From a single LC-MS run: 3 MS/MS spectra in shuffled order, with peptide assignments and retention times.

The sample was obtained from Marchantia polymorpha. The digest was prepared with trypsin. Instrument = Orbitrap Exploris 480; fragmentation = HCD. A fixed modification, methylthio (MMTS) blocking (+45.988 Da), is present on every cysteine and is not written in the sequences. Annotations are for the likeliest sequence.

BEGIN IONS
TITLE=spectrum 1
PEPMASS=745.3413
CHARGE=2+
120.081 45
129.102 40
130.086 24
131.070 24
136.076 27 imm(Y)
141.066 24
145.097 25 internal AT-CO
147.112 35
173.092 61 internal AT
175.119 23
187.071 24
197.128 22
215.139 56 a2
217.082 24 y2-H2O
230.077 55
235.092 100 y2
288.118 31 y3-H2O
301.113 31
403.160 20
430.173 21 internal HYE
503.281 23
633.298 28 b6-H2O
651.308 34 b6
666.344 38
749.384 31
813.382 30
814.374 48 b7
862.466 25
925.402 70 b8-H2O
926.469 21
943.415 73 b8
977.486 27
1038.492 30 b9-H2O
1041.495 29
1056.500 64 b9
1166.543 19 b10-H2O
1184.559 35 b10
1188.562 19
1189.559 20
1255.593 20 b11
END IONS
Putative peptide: ELDGVHYELQATD (confidence 99%)
Eluted at 74.8 min

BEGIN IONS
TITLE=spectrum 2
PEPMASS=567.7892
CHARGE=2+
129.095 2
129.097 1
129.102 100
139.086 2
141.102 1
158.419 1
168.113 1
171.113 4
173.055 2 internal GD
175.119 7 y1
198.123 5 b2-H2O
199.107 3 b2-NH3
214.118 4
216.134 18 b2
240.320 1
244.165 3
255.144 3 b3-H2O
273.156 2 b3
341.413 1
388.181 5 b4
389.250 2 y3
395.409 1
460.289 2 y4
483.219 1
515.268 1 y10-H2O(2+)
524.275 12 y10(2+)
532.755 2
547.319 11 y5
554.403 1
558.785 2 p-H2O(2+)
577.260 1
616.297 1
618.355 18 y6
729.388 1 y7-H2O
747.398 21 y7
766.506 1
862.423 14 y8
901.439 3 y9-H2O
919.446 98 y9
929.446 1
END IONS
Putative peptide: SKGDEASATLR (confidence 99%)
Eluted at 19.1 min

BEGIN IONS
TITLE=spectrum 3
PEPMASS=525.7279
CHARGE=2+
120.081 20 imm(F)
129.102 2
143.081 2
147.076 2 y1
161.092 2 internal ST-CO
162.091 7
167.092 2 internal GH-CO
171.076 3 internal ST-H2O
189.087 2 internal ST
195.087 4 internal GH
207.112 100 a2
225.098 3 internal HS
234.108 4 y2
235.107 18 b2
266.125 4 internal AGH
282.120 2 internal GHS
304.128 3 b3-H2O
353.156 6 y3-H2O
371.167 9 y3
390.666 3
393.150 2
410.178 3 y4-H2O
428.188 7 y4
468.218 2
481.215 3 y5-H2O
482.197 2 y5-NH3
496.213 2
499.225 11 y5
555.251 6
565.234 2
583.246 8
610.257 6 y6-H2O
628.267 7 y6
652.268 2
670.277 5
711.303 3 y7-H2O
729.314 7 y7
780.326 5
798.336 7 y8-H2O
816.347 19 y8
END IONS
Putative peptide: SFSTEAGHSQ (confidence 99%)
Eluted at 25.6 min